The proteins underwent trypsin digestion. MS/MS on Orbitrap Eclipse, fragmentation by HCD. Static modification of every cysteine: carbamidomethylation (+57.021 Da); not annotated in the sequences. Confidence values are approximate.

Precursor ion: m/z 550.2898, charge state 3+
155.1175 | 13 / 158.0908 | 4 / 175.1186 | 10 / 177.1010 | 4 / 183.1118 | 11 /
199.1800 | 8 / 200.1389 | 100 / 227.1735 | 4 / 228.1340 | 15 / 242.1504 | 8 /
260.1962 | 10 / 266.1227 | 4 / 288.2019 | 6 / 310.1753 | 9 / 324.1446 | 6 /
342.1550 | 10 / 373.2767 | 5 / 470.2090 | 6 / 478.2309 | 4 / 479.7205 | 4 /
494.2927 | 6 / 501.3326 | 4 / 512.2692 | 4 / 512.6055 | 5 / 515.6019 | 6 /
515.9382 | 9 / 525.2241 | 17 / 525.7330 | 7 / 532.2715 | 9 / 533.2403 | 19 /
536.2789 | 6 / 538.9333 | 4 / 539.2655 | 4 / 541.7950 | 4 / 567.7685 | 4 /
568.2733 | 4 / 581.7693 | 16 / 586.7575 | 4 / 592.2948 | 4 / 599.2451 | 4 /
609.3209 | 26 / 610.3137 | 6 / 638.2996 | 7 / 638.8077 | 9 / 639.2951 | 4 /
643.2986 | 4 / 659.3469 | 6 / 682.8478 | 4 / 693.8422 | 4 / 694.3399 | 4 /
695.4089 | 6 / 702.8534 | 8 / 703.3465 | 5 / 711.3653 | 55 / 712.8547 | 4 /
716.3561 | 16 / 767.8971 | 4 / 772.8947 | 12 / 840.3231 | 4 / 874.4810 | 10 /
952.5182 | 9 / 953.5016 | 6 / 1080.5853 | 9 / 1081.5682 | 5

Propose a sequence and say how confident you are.
1. NIGFHQEQGHQLLK: very high

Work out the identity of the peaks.
a2 (200.1389); y12++ (711.3653); y10++ (609.3209); b2 (228.1340); internal GFH (342.1550); y2 (260.1962); y9-NH3++ (532.2715); y9 (1080.5853); y8 (952.5182); internal LL-CO (199.1800); internal QL (242.1504); y12-NH3++ (702.8534); y6 (695.4089); y3 (373.2767); y11++ (682.8478); internal HQ (266.1227); y13++ (767.8971); y4 (501.3326); internal LL (227.1735)